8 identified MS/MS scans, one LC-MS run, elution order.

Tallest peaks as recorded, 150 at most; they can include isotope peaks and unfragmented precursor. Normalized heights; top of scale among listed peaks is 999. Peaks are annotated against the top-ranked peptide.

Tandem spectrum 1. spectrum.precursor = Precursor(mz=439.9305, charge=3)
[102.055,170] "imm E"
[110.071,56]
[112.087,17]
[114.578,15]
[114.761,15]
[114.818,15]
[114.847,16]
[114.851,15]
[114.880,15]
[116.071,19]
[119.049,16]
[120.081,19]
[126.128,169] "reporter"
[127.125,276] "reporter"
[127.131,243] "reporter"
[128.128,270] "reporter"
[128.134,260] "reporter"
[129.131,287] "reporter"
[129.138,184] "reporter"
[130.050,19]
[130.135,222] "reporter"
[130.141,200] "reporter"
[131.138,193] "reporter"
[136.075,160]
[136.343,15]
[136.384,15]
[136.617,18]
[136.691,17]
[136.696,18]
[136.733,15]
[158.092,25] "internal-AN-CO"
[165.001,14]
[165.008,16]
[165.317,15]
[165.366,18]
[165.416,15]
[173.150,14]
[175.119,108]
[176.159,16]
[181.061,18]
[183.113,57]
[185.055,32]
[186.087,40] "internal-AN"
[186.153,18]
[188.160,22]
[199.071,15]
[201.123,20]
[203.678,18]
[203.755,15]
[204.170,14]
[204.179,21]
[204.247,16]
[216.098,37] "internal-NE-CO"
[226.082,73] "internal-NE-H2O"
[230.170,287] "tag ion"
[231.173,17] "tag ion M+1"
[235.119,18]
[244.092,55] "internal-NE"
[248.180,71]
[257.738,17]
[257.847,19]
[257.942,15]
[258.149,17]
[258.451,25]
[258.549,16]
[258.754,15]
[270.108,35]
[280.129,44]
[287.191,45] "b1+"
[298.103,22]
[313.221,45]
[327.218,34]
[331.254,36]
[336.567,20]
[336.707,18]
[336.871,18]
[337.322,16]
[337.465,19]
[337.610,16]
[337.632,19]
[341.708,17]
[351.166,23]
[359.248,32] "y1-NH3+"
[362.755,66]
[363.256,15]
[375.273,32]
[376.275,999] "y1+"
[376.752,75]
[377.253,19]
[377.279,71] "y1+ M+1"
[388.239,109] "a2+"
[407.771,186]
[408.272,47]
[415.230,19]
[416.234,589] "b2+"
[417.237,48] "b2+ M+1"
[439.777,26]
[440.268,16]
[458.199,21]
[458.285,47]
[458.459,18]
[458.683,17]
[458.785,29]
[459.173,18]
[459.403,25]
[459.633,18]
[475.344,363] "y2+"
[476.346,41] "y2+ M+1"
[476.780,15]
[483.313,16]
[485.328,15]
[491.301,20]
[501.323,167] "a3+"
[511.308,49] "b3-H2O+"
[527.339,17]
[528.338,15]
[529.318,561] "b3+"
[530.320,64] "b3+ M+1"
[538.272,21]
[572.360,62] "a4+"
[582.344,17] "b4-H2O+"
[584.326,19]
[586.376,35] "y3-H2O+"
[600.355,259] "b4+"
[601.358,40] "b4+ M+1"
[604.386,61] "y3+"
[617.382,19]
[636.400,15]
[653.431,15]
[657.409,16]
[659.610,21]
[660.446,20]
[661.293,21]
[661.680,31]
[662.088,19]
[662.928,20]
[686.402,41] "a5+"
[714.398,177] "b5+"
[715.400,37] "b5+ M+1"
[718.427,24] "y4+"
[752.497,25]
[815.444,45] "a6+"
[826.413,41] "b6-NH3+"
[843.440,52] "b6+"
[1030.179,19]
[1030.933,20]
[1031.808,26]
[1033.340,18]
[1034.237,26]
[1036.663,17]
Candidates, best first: {"[+229.1629]-GELANEVK[+229.1629]": "very high"}
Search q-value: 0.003

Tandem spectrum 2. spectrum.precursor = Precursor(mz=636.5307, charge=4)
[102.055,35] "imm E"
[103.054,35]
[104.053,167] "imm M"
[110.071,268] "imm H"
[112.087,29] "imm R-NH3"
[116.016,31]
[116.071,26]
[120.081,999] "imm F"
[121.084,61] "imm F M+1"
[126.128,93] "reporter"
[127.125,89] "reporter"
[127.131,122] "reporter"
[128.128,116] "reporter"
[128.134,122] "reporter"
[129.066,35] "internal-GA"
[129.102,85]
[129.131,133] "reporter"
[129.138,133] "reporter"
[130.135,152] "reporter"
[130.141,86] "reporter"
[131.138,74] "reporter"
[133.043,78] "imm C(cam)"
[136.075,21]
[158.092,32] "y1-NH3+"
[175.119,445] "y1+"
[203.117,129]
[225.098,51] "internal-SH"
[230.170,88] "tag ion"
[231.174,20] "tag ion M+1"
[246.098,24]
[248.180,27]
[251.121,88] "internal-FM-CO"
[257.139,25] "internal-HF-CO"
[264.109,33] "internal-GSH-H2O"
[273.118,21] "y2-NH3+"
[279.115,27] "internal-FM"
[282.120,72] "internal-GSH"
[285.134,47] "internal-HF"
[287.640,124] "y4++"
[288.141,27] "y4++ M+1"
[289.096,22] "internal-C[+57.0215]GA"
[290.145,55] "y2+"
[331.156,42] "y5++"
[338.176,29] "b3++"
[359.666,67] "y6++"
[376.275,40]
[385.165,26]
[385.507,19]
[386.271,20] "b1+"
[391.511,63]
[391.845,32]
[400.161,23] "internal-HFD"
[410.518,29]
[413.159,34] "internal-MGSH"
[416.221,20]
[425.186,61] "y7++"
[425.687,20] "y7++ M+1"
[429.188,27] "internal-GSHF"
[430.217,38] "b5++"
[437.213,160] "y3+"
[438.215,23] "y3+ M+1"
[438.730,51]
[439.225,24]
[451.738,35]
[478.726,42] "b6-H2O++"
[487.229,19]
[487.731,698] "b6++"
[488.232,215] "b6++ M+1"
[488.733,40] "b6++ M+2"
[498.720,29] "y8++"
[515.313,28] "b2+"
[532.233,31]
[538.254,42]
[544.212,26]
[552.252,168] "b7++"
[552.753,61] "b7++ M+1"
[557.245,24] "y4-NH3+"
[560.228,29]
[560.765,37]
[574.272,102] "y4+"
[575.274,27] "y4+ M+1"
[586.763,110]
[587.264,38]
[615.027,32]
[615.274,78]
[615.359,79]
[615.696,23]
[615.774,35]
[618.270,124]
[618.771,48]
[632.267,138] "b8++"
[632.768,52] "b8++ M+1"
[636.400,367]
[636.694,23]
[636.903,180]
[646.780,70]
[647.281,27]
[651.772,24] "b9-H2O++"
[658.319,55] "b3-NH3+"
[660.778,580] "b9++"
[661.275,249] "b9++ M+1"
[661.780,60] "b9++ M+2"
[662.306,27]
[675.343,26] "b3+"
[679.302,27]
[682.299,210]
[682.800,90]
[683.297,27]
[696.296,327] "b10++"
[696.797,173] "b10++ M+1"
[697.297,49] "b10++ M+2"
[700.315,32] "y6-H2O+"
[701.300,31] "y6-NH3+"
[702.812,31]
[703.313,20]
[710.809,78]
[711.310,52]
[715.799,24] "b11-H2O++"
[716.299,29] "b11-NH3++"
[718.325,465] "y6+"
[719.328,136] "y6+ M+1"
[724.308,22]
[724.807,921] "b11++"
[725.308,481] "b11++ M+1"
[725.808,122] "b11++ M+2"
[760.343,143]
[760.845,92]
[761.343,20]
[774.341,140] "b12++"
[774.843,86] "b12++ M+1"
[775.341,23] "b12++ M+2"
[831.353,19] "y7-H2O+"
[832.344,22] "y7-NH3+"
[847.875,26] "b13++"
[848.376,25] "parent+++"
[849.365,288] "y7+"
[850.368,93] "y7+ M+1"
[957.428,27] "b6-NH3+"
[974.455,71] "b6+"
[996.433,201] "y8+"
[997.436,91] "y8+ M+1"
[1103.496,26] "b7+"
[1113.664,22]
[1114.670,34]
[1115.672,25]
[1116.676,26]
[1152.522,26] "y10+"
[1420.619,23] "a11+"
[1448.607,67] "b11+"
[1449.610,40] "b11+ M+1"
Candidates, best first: {"[+229.1629]-REC[+57.0215]PSDEC[+57.0215]GAGVFMGSHFDR": "very high"}
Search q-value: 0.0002

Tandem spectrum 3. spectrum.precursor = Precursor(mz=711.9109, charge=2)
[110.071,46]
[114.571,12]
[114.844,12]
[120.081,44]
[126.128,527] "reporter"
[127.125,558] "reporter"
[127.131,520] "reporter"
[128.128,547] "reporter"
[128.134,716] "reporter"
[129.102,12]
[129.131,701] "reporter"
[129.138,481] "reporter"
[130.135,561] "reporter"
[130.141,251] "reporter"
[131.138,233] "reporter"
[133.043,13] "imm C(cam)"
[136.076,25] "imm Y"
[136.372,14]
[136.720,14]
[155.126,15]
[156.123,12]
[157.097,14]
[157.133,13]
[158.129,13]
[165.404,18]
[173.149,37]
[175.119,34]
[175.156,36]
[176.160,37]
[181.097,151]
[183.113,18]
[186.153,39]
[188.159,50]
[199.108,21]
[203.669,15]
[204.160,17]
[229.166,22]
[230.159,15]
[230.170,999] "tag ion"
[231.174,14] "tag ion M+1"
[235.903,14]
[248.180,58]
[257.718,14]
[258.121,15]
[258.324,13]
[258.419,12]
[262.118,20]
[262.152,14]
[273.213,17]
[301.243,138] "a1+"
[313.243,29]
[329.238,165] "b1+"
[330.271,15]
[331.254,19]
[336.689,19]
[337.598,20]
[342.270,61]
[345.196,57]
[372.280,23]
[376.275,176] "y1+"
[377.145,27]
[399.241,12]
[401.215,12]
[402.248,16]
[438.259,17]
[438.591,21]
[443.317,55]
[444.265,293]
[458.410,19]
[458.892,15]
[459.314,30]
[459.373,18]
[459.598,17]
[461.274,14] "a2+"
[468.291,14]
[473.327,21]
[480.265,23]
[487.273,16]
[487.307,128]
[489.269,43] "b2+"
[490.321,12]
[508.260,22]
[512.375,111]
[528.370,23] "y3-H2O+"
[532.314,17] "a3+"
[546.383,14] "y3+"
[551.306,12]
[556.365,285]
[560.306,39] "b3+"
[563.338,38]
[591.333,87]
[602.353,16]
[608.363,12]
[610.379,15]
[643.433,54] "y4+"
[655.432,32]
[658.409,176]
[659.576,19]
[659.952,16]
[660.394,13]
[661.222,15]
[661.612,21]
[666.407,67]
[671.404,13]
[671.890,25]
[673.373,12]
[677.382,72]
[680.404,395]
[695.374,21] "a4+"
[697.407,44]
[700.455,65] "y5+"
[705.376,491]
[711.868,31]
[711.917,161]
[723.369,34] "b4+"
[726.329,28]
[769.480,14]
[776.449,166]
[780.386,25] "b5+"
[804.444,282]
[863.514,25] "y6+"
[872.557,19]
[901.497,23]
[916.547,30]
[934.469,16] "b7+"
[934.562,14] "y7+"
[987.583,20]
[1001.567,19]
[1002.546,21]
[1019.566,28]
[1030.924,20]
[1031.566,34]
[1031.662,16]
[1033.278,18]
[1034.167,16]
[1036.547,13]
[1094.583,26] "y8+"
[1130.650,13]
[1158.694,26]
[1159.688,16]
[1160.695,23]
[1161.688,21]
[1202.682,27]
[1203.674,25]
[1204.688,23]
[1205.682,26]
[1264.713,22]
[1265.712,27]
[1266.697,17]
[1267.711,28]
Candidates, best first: {"[+229.1629]-VC[+57.0215]AYGPGLK[+229.1629]": "high"}
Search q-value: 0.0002

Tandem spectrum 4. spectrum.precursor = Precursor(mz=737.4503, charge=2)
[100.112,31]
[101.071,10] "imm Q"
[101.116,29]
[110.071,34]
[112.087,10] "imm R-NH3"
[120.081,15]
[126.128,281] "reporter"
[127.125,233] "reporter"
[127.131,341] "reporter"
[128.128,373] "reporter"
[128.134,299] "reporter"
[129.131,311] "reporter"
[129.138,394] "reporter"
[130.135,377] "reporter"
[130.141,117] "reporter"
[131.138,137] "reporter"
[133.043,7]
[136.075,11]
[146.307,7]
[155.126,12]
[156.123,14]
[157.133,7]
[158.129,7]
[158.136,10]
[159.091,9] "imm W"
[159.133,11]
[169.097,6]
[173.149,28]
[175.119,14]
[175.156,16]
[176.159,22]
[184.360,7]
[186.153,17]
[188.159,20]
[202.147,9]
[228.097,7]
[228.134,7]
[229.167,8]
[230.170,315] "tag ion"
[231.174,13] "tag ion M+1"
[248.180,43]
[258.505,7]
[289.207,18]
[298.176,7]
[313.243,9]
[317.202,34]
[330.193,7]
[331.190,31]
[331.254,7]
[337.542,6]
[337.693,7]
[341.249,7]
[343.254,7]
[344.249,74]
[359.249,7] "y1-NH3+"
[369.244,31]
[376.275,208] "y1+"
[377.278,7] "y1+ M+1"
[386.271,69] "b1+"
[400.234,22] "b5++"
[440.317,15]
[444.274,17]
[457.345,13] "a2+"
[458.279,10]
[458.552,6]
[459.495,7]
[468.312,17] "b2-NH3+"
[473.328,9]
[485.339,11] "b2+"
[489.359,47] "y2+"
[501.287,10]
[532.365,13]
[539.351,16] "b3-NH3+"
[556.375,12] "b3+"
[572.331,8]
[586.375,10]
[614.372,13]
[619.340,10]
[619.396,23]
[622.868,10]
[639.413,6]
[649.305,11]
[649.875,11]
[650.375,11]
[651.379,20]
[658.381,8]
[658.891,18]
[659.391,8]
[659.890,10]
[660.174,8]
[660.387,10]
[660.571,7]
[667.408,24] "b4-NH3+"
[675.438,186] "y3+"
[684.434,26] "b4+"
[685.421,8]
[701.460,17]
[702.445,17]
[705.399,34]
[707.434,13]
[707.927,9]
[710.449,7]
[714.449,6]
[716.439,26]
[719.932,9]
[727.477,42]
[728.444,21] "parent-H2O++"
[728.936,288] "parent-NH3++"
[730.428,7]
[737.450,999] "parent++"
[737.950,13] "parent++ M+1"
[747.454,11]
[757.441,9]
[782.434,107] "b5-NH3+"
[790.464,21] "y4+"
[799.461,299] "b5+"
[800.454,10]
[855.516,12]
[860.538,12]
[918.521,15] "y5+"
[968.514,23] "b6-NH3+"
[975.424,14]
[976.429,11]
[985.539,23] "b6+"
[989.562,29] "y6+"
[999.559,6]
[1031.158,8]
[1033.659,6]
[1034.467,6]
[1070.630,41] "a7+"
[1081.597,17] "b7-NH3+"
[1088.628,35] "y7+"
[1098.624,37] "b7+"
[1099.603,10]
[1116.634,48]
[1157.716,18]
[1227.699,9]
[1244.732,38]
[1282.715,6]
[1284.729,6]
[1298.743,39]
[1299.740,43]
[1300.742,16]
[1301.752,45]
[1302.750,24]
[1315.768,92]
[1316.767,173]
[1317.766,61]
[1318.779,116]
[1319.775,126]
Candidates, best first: {"[+229.1629]-RVAQDWLK[+229.1629]": "very high"}
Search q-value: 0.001

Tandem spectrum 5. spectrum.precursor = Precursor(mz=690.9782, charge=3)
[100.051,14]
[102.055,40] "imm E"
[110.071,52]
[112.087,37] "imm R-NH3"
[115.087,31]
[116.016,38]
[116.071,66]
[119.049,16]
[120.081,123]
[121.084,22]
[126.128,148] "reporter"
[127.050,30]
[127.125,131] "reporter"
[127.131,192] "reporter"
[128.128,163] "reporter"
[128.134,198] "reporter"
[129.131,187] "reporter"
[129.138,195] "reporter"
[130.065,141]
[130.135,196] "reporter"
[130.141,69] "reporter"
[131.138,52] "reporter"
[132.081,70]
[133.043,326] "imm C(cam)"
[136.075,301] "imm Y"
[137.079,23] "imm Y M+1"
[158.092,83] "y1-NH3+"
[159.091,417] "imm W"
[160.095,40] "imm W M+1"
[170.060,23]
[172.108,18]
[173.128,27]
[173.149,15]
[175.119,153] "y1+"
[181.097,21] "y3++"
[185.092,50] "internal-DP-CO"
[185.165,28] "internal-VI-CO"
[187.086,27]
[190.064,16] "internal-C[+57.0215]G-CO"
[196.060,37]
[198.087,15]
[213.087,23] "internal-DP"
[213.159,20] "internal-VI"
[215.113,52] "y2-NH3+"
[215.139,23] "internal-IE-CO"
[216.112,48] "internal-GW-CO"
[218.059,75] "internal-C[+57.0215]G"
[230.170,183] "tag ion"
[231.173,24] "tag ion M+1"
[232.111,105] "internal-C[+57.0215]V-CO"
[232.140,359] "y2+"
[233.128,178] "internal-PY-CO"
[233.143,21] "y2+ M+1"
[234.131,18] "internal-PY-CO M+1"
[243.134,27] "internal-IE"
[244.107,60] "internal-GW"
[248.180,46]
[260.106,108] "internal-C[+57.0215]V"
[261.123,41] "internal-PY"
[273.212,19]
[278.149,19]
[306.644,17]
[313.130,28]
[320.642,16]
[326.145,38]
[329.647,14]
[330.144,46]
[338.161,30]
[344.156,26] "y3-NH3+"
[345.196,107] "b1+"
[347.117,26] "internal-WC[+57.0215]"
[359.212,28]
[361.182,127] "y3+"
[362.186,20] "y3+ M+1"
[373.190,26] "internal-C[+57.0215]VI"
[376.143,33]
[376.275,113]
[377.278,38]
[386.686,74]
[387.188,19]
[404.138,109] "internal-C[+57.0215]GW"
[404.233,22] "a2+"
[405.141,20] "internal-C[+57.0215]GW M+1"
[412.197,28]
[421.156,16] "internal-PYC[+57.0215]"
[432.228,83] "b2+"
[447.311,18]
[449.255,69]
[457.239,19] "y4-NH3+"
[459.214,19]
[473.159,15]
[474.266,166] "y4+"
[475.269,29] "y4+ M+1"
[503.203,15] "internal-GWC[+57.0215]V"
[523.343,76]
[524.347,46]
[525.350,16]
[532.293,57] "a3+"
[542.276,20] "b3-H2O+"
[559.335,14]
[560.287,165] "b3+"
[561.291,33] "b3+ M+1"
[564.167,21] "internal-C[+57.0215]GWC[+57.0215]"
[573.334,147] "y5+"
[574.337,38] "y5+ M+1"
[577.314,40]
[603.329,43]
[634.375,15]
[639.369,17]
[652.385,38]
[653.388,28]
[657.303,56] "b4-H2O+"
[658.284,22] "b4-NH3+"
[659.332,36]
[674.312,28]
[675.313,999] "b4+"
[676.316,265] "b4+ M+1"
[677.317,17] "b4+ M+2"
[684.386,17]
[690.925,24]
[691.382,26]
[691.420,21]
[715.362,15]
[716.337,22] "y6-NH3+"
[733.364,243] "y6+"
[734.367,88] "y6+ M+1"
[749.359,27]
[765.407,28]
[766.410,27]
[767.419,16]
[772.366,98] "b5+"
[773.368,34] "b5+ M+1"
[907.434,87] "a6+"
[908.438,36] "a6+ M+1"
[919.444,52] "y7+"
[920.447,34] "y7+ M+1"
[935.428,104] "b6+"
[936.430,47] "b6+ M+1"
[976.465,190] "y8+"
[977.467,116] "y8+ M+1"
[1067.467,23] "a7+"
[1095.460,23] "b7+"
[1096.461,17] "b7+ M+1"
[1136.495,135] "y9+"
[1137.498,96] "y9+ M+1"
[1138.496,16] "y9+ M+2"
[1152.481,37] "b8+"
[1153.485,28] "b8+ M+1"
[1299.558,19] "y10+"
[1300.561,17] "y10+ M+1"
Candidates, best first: {"[+229.1629]-DSQDPYC[+57.0215]GWC[+57.0215]VIEGR": "very high"}
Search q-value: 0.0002

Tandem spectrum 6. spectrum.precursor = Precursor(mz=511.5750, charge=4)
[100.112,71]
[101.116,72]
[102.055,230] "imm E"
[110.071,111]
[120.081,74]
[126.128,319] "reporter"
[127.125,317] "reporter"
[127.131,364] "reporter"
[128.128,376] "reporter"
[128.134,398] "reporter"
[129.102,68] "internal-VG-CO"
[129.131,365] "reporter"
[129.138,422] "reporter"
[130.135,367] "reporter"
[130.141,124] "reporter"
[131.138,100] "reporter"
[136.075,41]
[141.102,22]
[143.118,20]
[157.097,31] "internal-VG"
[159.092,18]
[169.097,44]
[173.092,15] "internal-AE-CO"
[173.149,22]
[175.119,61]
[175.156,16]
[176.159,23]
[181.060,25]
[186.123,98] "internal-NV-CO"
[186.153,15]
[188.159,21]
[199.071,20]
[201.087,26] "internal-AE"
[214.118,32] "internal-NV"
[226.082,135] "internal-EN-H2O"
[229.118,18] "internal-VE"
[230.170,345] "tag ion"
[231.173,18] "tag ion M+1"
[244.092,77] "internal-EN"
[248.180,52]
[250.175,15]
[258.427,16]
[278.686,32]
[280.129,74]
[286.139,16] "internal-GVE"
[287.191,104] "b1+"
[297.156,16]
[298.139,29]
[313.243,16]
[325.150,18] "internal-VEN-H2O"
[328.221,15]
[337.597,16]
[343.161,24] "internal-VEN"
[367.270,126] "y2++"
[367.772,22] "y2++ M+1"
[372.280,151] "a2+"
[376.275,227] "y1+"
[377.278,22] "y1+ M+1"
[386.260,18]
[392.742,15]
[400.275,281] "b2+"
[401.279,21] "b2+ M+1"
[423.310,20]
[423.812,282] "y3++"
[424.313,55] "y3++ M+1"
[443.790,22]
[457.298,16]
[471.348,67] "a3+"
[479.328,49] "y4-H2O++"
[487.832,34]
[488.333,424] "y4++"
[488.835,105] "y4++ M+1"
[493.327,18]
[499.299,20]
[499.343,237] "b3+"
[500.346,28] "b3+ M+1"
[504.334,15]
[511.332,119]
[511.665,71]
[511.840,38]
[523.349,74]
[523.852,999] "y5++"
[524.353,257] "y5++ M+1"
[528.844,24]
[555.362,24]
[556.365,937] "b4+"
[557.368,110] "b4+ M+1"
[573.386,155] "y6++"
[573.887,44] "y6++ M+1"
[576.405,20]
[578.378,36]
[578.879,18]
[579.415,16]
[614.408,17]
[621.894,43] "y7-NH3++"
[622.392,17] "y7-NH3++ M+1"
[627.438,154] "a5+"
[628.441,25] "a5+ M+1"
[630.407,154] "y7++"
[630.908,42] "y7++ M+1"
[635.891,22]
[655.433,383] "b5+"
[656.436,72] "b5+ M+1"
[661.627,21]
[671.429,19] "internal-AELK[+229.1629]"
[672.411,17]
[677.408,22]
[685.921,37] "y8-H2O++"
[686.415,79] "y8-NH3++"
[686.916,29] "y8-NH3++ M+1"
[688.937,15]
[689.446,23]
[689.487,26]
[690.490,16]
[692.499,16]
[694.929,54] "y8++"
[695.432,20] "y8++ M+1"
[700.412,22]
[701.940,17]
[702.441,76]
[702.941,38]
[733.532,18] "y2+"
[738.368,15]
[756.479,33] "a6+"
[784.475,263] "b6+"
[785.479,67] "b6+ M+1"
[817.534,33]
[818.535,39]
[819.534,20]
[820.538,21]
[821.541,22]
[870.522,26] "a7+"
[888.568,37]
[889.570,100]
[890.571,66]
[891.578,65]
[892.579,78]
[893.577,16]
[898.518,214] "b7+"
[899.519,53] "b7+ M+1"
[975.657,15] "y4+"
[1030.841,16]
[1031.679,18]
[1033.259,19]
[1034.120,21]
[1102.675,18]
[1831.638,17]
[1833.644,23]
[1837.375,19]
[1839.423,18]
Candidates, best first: {"[+229.1629]-GIVGVENVAELK[+229.1629]K[+229.1629]": "very high"}
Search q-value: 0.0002

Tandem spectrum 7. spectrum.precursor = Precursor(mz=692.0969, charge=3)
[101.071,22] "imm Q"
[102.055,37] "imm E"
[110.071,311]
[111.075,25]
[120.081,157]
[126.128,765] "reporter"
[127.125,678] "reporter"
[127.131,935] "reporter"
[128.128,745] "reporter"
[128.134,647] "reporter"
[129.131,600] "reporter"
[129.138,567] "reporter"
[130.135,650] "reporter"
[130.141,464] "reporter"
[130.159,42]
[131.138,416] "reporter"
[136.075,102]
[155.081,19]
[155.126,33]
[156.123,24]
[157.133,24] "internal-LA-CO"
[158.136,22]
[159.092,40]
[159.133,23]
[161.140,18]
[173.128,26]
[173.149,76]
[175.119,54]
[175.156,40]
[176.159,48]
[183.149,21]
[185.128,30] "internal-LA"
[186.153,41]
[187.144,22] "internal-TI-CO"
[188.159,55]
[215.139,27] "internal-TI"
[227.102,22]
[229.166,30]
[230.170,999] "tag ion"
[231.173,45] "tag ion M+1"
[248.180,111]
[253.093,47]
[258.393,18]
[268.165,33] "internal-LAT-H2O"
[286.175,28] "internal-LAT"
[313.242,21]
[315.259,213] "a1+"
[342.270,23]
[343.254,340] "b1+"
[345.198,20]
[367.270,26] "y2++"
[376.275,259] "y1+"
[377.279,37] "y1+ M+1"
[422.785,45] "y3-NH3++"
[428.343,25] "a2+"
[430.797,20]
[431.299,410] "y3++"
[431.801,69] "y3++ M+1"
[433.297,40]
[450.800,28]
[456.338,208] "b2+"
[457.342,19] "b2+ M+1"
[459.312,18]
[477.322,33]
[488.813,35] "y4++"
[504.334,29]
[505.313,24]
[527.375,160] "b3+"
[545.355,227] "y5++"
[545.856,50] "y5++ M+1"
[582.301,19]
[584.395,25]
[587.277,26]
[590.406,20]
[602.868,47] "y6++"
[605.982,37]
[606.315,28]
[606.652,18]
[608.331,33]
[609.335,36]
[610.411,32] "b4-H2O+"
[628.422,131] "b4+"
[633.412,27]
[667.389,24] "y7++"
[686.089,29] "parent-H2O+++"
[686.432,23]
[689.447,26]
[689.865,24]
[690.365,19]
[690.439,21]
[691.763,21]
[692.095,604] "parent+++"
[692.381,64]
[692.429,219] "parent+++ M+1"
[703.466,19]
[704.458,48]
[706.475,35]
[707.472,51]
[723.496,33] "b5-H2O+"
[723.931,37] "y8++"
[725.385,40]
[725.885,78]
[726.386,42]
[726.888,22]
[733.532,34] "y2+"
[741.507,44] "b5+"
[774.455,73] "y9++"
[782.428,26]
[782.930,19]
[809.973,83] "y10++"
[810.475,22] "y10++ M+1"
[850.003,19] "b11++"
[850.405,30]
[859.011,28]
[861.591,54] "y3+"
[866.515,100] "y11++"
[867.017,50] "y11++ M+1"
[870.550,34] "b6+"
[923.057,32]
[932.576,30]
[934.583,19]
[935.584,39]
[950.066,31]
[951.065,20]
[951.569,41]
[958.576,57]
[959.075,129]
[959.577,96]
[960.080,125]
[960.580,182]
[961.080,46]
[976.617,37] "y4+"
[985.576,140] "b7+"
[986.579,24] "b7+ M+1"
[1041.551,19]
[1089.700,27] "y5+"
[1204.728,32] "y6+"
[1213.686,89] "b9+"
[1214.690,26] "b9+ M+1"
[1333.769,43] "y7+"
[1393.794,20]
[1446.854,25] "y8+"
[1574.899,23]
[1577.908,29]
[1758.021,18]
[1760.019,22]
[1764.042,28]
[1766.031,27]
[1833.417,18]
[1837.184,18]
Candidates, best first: {"[+229.1629]-ILATIEDLDQK[+229.1629]K[+229.1629]": "very high"}
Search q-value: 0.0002

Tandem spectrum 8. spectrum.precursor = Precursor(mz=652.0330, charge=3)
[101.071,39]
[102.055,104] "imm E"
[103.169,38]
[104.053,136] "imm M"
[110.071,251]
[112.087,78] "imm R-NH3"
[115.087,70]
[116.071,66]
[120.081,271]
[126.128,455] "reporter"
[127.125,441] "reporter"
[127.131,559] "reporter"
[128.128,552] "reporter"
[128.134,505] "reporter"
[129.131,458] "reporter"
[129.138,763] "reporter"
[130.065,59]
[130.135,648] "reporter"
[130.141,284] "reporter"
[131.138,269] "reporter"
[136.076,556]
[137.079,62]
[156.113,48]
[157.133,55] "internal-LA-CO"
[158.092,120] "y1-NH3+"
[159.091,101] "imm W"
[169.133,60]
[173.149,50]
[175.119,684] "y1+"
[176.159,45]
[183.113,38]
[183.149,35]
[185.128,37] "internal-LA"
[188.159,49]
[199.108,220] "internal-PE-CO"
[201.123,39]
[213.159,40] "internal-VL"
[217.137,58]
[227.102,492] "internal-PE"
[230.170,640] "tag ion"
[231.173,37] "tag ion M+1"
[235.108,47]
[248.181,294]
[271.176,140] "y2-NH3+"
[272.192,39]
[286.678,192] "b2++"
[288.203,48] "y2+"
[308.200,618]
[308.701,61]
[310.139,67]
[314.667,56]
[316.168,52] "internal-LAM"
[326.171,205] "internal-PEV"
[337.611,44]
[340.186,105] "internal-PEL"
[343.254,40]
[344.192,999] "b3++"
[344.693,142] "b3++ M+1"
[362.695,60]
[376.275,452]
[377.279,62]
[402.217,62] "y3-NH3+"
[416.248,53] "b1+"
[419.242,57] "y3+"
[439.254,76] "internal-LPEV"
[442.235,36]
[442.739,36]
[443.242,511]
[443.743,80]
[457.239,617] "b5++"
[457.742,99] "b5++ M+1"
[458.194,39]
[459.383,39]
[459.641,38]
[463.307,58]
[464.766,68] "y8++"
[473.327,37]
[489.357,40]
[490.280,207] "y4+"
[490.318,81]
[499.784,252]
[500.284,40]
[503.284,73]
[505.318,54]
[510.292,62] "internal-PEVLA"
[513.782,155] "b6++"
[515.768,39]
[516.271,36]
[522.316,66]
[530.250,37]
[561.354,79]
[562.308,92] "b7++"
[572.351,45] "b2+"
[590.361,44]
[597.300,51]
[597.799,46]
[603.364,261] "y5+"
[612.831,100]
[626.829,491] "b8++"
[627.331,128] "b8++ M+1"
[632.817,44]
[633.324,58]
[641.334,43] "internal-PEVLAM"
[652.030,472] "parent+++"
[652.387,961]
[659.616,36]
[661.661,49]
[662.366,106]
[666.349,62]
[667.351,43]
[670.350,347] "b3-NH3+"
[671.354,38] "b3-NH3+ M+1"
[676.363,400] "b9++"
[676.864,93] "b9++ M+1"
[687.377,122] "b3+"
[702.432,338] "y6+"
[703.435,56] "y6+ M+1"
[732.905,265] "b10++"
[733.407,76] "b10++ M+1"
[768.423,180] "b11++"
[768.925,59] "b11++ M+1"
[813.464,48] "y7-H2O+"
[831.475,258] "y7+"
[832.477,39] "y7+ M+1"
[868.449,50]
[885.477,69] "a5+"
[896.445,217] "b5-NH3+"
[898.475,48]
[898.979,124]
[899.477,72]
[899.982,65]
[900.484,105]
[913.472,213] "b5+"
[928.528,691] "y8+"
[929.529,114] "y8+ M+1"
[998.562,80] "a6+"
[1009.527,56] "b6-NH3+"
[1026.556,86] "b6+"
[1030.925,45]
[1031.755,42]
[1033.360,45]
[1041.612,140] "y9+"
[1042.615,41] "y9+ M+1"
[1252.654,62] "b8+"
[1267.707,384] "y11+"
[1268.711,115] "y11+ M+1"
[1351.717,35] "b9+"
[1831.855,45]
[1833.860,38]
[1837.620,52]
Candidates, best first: {"[+229.1629]-WRDPELPEVLAMLR": "very high"}
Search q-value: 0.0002

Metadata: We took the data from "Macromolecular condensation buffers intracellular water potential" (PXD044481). Derived from Mus musculus. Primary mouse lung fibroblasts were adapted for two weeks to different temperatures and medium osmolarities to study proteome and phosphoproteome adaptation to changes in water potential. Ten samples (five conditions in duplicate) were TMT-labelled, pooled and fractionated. Experimental condition: material: primary lung fibroblasts; tmt channels: control, hypoosmotic, hyperosmotic, low temperature, high temperature (duplicates) mixed in one run. The enzyme used for digestion was trypsin. Spectra from Q Exactive, fragmentation method HCD.